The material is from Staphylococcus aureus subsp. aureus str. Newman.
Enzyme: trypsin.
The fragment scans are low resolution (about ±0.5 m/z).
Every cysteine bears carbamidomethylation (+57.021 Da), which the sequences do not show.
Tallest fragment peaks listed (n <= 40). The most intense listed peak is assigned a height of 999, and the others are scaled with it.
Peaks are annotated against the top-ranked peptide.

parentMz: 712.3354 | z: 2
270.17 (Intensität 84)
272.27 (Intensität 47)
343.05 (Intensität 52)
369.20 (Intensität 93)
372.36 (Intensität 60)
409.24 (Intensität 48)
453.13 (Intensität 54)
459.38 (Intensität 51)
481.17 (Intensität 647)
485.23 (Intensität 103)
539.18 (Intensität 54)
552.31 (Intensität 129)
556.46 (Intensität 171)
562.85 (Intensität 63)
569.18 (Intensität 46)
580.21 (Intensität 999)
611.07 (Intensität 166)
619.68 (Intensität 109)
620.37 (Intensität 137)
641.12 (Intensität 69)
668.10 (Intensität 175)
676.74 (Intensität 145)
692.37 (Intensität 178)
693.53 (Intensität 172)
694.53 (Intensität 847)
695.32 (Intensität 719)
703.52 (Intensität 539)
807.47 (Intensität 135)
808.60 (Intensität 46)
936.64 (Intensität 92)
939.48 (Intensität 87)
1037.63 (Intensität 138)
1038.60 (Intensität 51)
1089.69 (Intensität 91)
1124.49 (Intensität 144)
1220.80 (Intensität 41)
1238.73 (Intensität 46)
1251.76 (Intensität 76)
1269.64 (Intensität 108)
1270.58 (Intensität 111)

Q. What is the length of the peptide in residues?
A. 13 residues long.

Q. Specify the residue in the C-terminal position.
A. K, that is, lysine.

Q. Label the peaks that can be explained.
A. 270.17 = y2 | 272.27 = a3 | 369.20 = b4-H2O | 485.23 = y4 | 539.18 = y5-NH3 | 556.46 = y5 | 562.85 = y10^2 | 611.07 = y11-H2O^2 | 668.10 = y12-H2O^2 | 676.74 = y12^2 | 692.37 = y6 | 703.52 = parent-H2O^2 | 807.47 = y7 | 808.60 = y7+i | 936.64 = y8 | 939.48 = b9 | 1037.63 = y9 | 1038.60 = y9+i | 1124.49 = y10 | 1220.80 = y11-H2O | 1238.73 = y11 | 1251.76 = b12-H2O | 1269.64 = b12

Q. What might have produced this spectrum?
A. ANNSTEDK[+8.0142]ASQDK[+8.0142]
P(correct): 99%

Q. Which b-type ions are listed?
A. b9 and b12.

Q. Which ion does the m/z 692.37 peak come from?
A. m/z 692.37 represents y6, namely the last 6 residues (KASQDK), charge 1+.